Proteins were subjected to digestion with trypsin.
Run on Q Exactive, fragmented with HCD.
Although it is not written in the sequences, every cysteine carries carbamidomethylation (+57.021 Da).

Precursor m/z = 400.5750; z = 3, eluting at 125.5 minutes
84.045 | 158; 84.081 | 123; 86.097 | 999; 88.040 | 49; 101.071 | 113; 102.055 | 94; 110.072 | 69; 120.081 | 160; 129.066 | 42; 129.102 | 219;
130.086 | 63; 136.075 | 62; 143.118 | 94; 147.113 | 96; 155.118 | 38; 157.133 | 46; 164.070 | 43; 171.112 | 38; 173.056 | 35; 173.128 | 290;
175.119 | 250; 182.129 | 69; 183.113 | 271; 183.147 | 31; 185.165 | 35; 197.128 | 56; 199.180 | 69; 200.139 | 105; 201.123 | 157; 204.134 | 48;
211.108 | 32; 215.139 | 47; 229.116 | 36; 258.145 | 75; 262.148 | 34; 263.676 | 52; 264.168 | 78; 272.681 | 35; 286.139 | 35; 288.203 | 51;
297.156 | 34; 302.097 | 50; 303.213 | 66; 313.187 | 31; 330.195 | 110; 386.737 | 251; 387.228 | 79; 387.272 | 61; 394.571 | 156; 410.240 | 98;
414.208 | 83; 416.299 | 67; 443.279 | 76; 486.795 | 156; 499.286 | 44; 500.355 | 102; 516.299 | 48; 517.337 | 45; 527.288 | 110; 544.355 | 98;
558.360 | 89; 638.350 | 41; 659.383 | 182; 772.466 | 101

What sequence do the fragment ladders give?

For the precursor at m/z 400.5750 in charge state 3+, the neutral mass is 1198.703 Da.

Reading the y ions from the C-terminus, with water plus a proton (19.018) as the start:
y1 175.119: +156.101 = R
y2 303.213: +128.094 = K
y3 416.299: +113.086 = L/I
y4 544.355: +128.056 = Q
y5 659.383: +115.028 = D
y6 772.466: +113.083 = L/I
Spacing between the final y ion and MH+: 427.24 = a gap that this step does not resolve

Combined: {427.24}LDQLKR. These steps give only the mass of each gap. L stands for leucine or isoleucine, which have the same mass.

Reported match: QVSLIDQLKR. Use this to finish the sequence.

Gap 427.24 -> QVSL (427.243)
Calculated mass 1198.703 Da; observed 1198.703 Da.

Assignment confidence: 99%
Assigned peaks:
y1 +R	175.119
y2 +K	303.213
y3 +L	416.299
y4 +Q	544.355
y4^2+	272.681
y5 +D	659.383
y5^2+	330.195
y6 +I	772.466
y6^2+	386.737
y7^2+ +L	443.279
y8^2+ +S	486.795
y4-NH3^2+	264.168
b2-NH3	211.108
b3-H2O	297.156
b4-H2O	410.240
b6-H2O	638.350
a1	101.071
a2	200.139
precursor-H2O^3+	394.571
int. SL-CO	173.128
int. SL-H2O	183.113
int. SL	201.123
int. ID	229.116
imm Q-NH3	84.045
imm K-NH3	84.081
imm L/I	86.097
imm D	88.040